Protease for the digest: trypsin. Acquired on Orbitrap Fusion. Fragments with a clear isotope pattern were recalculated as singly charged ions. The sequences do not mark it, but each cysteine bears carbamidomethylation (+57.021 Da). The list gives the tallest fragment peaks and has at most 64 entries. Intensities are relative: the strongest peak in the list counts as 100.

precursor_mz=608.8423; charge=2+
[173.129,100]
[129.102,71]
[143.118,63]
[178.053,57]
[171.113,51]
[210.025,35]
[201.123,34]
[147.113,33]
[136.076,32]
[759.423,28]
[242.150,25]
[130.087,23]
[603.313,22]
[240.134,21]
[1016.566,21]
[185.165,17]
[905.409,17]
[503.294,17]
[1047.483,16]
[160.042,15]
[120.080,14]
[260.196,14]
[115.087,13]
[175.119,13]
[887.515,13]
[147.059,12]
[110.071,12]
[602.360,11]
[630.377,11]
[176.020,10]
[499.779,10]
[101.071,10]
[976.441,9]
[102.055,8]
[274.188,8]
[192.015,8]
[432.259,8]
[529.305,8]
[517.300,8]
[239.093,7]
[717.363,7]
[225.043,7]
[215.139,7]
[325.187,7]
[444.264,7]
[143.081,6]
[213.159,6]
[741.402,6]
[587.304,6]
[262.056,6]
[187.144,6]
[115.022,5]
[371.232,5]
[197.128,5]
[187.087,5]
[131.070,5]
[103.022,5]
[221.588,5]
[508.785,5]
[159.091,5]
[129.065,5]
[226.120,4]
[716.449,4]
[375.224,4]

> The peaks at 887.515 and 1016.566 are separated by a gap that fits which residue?
gap=129.051; residue=glutamate (E); residue mass=129.043

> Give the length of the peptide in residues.
Its length is 10 residues.

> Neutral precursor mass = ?
Take the m/z, subtract 1.00728, multiply what remains by 2, and you get 1215.670 Da.

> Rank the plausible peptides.
SLEKELEQLK, probability 99%

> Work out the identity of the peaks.
immonium Q 101.071, immonium E 102.055, y1-H2O 129.102, y1-NH3 130.087, y1 147.113, a2 173.129, b2 201.123, y2 260.196, y3-NH3 371.232, y7++ 444.264, y8-H2O++ 499.779, y8++ 508.785, y4 517.300, b5 587.304, y5 630.377, y6 759.423, y7 887.515, y8 1016.566

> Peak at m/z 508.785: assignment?
m/z 508.785 = y8++; the last 8 residues (EKELEQLK), charge 2+.

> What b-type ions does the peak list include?
b2 and b5.

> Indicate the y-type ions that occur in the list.
y1, y2, y4, y5, y6, y7 and y8.